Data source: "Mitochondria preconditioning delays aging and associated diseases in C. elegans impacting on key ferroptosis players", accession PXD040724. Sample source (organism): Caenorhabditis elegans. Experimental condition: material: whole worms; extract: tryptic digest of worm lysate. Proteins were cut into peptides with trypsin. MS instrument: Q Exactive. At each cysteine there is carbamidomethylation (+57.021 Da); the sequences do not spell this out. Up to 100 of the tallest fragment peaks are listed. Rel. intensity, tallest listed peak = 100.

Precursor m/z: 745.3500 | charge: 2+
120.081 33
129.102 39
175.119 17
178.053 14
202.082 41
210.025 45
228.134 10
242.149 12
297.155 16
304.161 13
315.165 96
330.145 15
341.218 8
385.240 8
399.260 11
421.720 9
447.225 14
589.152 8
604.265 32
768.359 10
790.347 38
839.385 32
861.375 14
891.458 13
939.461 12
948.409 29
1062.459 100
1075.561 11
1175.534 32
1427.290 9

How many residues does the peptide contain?
It contains 13 residues.

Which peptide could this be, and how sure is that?
NSLINSAWGNEER
Estimated probability: 90%

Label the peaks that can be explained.
y1 (175.119), b2 (202.082), IN internal (228.134), b3-H2O (297.155), y2 (304.161), b3 (315.165), LIN internal (341.218), y5 (604.265), y6 (790.347), y7 (861.375), y8 (948.409), y9 (1062.459), y10 (1175.534)

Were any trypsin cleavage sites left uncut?
Zero missed sites.

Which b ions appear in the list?
b2 and b3.

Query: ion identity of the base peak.
Peak m/z 1062.459 -> y9: the last 9 residues (NSAWGNEER), charge 1+.